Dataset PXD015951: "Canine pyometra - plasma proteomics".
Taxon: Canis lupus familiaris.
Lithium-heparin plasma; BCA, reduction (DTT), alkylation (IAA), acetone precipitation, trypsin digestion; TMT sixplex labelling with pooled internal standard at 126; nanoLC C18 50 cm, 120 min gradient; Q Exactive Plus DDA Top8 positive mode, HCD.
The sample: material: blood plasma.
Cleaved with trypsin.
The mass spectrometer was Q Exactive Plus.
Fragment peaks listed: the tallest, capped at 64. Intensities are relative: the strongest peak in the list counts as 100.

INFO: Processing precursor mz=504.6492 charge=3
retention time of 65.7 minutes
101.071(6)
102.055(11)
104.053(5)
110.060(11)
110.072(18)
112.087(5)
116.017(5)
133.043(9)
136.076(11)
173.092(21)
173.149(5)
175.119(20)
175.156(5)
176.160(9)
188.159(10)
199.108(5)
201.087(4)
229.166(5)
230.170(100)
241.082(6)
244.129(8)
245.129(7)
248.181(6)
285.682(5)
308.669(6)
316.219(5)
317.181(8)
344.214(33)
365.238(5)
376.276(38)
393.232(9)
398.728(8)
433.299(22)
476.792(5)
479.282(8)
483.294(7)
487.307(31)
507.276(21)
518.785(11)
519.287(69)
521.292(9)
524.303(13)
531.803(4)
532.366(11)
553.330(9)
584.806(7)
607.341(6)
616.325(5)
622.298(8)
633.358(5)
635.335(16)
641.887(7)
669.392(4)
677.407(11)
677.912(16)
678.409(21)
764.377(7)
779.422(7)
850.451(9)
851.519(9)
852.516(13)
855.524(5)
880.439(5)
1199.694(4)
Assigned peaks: y(1) at 376.276 | y(2) at 433.299 | y(3) at 532.366 | b(3)²⁺ at 285.682 | b(5)²⁺ at 398.728 | b(3)-NH3 at 553.330 | b(5)-NH3 at 779.422 | immonium E at 102.055 | immonium R-NH3 at 112.087 | intact tag at 230.170
First choice: [TMT6plex]-PSRPEALVGK[TMT6plex] (prob. 85%); another sequence or form (prob. 15%)
Mods: a TMT 6/10/11-plex tag on the N-terminus and a TMT 6/10/11-plex tag on K10
Formula: C62[13C]8H120N16[15N]2O18
Calculated monoisotopic mass: 1510.9237 Da
Cleavages seen: 5 of 9
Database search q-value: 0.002
From protein: Complement C3 (C3, A0A8C0Z608)
Position in protein: 313-322
Organism: Canis lupus
Measured neutral mass: 1510.926 Da
Order not fixed by the main ion series: P1-R3, P4-E5, A6-L7